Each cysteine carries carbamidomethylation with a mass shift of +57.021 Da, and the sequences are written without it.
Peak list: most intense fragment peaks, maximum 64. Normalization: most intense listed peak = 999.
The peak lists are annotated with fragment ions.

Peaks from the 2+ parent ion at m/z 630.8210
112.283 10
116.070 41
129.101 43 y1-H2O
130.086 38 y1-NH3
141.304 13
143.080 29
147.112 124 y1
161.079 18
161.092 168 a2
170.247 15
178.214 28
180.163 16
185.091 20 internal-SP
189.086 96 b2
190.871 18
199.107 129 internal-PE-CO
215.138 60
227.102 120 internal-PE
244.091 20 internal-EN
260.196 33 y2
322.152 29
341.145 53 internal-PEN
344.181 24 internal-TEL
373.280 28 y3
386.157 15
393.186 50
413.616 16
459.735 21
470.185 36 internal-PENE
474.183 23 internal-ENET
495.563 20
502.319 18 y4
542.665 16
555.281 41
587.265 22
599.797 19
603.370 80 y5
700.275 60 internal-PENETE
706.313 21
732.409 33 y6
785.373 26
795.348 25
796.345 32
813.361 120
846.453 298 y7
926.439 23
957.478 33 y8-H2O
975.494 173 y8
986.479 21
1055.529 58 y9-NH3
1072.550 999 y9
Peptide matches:
#1 TSPENETELIK - confident, 99%
Modifications: none
Calculated mass: 1259.6245 Da
Explained intensity: 78%
Cleavages seen: 9 of 10
Order not shown by the fragments: T1-S2

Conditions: Digest: trypsin. What were the spectra measured on? Orbitrap Fusion Lumos.